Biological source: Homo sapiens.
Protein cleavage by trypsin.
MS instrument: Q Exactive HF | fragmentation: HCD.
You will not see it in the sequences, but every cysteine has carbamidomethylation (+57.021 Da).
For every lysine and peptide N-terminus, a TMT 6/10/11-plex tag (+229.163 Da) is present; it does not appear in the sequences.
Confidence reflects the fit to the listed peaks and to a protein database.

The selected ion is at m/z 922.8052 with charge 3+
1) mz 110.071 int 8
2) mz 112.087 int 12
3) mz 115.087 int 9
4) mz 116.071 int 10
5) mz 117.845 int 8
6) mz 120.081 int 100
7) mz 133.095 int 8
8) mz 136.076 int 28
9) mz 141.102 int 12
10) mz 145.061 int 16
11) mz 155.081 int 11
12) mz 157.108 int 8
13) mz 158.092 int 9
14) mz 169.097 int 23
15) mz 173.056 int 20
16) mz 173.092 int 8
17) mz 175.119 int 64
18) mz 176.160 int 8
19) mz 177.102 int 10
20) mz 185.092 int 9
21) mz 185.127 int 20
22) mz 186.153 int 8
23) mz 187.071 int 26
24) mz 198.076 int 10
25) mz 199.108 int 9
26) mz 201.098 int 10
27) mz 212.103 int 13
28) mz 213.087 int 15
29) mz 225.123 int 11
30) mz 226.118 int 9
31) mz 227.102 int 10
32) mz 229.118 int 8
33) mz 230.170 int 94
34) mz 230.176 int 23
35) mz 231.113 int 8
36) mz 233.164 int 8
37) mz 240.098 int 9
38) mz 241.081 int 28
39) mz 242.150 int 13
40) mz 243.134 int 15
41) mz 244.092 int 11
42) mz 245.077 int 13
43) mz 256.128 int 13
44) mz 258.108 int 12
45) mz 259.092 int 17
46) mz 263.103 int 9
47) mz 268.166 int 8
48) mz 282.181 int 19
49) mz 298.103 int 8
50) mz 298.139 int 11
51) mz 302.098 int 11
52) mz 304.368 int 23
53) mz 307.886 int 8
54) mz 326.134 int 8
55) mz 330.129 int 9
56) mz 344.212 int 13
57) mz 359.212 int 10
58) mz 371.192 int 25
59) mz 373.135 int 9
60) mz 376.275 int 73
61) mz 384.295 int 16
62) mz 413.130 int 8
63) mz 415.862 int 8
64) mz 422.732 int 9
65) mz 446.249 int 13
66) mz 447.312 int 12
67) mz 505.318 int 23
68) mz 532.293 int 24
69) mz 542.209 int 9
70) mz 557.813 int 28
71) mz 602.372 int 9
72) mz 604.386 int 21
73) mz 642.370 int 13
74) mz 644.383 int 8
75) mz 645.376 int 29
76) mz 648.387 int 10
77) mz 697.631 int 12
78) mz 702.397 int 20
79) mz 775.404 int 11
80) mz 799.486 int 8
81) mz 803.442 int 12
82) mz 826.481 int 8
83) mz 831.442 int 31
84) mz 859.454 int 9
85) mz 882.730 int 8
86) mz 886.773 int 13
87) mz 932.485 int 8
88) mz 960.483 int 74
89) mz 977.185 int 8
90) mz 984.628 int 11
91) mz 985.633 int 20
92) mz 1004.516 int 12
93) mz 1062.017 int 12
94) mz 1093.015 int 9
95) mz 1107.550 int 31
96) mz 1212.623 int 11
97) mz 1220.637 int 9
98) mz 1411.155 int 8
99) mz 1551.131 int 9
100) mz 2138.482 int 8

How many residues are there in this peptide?
Residues: 22.

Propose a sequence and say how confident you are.
NTSIGEEFISTEDVELEEAIRR
Estimated confidence: firm, 99%

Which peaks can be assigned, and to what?
112.087 is immonium R-NH3, 120.081 is immonium F, 157.108 is y1-H2O, 158.092 is y1-NH3, 175.119 is y1, 230.170 is cleaved tag, 330.129 is internal EEA, 344.212 is b1, 532.293 is b3, 557.813 is y9++, 644.383 is y5, 645.376 is b4, 702.397 is b5, 803.442 is a6, 831.442 is b6, 932.485 is a7, 960.483 is b7, 1107.550 is b8, 1212.623 is y10-NH3, 1220.637 is b9